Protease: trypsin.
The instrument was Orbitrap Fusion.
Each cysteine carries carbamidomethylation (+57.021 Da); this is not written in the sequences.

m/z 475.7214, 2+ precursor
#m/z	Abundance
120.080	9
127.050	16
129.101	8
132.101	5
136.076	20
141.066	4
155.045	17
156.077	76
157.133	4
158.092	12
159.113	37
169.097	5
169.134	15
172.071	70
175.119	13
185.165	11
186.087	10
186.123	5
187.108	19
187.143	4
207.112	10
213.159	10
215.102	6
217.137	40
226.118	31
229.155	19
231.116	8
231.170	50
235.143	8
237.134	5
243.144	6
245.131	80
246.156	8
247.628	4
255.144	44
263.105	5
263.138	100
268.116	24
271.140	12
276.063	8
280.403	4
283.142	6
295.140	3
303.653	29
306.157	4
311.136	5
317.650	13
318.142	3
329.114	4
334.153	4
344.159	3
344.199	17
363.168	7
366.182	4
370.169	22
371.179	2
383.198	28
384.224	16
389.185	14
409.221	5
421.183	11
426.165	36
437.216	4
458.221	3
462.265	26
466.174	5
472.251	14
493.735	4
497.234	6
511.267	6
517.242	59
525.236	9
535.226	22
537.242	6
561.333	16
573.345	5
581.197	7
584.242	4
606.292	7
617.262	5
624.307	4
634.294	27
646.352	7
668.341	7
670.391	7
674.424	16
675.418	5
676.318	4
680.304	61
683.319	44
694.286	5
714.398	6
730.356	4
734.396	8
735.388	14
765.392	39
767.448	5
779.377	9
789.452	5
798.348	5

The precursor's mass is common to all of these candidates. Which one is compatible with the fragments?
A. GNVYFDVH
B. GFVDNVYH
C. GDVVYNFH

Answer: A

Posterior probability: 99%
Interpreted peaks:
- imm(F), 120.080
- imm(Y), 136.076
- b2-17, 155.045
- y1, 156.077
- b2, 172.071
- y2-18, 237.134
- a3, 243.144
- y2, 255.144
- b3, 271.140
- y3, 370.169
- int. YFD, 426.165
- y4, 517.242
- int. VYFD, 525.236
- y5, 680.304
- y6, 779.377